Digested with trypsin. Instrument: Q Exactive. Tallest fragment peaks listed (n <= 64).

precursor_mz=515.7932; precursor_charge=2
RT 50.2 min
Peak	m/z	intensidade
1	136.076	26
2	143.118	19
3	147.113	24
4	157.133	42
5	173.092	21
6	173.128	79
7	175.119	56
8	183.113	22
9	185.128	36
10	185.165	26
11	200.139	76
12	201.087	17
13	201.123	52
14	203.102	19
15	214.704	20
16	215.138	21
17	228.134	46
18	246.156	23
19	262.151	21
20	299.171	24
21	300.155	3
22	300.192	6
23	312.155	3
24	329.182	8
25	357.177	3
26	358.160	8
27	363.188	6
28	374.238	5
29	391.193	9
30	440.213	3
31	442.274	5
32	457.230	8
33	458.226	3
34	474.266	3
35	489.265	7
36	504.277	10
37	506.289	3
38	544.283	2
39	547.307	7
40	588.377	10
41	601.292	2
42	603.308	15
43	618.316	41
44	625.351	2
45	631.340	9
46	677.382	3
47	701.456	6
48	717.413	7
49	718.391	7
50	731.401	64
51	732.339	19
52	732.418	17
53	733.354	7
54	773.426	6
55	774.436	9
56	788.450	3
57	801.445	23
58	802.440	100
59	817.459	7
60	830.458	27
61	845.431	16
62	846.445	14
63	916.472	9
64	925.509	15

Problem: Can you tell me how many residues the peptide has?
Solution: A total of 9 residues.

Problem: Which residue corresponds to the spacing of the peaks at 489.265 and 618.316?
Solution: Peak-to-peak difference 129.051; matches glutamine (Q) with deamidation, residue mass 129.043.

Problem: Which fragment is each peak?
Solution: 173.128 is a(2)+; 731.401 is y(6)+; 201.123 is b(2)+; 618.316 is y(5)+; 830.458 is y(7)+; 147.113 is y(1)+; 183.113 is b(2)-H2O+; 457.230 is internal VLQ(deam)D; 358.160 is internal LQ(deam)D; 489.265 is y(4)+; 300.192 is b(3)+; 374.238 is y(3)+; 601.292 is y(5)-NH3+

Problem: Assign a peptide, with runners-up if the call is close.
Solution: SIVLQ(deam)DINK (prob. 0.90)

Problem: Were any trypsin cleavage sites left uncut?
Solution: Count: 0.

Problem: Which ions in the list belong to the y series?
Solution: y1, y3, y4, y5, y6 and y7.

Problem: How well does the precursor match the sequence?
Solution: Since the calculated m/z is 515.7926, the error works out to +1.2 ppm.